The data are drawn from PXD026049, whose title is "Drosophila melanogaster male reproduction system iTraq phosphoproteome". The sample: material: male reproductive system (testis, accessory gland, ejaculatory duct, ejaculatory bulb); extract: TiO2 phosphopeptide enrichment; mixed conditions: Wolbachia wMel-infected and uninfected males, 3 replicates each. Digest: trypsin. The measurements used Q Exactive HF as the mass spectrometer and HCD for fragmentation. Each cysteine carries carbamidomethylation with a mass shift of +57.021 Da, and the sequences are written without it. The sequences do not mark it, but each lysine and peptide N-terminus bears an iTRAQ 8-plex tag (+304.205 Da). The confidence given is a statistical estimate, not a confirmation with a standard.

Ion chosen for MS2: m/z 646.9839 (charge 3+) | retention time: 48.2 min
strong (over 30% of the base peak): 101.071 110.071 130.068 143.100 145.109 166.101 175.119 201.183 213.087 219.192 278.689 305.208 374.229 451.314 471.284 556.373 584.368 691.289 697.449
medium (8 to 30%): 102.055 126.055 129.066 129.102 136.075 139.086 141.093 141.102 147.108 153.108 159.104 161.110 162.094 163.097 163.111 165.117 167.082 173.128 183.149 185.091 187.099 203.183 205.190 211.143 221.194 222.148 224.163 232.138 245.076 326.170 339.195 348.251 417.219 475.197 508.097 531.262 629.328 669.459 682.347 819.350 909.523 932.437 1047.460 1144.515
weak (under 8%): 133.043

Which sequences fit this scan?
1. S[+79.9663]PILPDLQCNNAGR - almost certain

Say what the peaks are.
ion	m/z
y(1)	175.119
y(2)	232.138
y(4)	417.219
y(5)	531.262
y(6)	691.289
y(7)	819.350
y(8)	932.437
y(9)	1047.460
y(10)	1144.515
b(3)	682.347
b(2)-H3PO4	471.284
b(3)-H3PO4	584.368
b(4)-H3PO4	697.449
b(6)-H3PO4	909.523
internal-LPD	326.170
imm Q	101.071
imm C(cam)	133.043

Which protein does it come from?
LD24381p1 (CG9684-RA, N0A2N3), residues 114 to 127 (not unique: other genes encoding it, 1).